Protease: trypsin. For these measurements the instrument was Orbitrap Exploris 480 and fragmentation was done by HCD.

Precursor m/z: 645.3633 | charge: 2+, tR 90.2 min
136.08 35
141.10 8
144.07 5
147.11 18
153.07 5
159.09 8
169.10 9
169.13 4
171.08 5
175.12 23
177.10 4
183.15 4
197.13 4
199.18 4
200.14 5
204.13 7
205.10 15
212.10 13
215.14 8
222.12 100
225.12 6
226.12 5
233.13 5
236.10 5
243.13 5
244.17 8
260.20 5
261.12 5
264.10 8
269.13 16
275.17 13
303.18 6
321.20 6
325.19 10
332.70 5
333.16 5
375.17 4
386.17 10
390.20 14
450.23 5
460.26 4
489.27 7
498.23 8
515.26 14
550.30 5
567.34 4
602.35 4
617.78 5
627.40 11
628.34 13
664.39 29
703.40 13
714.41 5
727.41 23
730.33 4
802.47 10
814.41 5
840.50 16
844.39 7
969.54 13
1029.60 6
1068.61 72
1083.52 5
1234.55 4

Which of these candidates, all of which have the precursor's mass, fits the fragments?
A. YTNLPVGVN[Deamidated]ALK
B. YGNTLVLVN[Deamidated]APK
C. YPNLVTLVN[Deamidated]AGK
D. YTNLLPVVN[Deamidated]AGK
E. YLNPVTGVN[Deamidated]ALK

The answer is YPNLVTLVN[Deamidated]AGK, option C.

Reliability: 0.90
Assigned peaks: 147.11 = y1 | 204.13 = y2 | 275.17 = y3 | 390.20 = y4 | 489.27 = y5 | 602.35 = y6 | 703.40 = y7 | 802.47 = y8 | 1029.60 = y10 | 261.12 = b2 | 375.17 = b3 | 233.13 = a2 | 136.08 = immonium Y